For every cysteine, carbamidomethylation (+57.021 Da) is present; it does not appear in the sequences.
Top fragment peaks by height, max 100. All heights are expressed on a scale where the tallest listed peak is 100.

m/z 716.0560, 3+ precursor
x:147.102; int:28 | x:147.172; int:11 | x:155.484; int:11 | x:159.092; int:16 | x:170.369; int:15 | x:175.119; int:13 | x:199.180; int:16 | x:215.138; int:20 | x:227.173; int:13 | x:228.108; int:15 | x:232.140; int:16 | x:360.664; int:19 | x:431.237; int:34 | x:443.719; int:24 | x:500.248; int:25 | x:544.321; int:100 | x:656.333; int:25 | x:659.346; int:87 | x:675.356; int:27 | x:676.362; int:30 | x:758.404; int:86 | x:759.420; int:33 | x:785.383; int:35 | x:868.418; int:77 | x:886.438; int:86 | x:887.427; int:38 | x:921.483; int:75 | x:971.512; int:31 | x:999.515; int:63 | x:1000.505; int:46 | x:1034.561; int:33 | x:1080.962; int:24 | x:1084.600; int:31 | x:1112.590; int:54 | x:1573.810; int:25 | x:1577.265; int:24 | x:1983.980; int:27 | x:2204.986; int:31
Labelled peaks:
| m/z | ion |
|---|---|
| 175.119 | y1+ |
| 215.138 | internal TI |
| 232.140 | y2+ |
| 431.237 | y4+ |
| 443.719 | b8++ |
| 500.248 | b4+ |
| 544.321 | y5+ |
| 656.333 | b6+ |
| 659.346 | y6+ |
| 758.404 | y7+ |
| 785.383 | b7+ |
| 868.418 | b8-H2O+ |
| 886.438 | b8+ |
| 921.483 | y8+ |
| 971.512 | a9+ |
| 999.515 | b9+ |
| 1034.561 | y9+ |
| 1084.600 | a10+ |
| 1112.590 | b10+ |
First choice: RVEDVGETILLYVDLAQGR 0.99
Modifications: none
Chemical formula: C94H156N26O31
Calculated monoisotopic mass: 2145.1430 Da
Mass error: +1.5 ppm
Share of listed intensity explained: 67%
From protein: Phosphoribosylformylglycinamidine synthase (MMYC01_209723, A0A175VPN0)
Position in protein: 861-879
Taxon: Madurella mycetomatis

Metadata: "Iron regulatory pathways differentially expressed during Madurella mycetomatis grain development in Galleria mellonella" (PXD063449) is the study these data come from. Sampled organism(s): Madurella mycetomatis. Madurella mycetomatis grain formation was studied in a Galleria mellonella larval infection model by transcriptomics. Recorded for this sample: strain: MM55; material: mycelia; treatment: iron limitation; time: 7 days; medium: iron-deplete yeast nitrogen base with glucose and glutamine, pH 6.5; extract: SDS lysate, FASP tryptic digest. Cleavage enzyme: trypsin. Mass spectrometer: Q Exactive. Fragmentation method: HCD.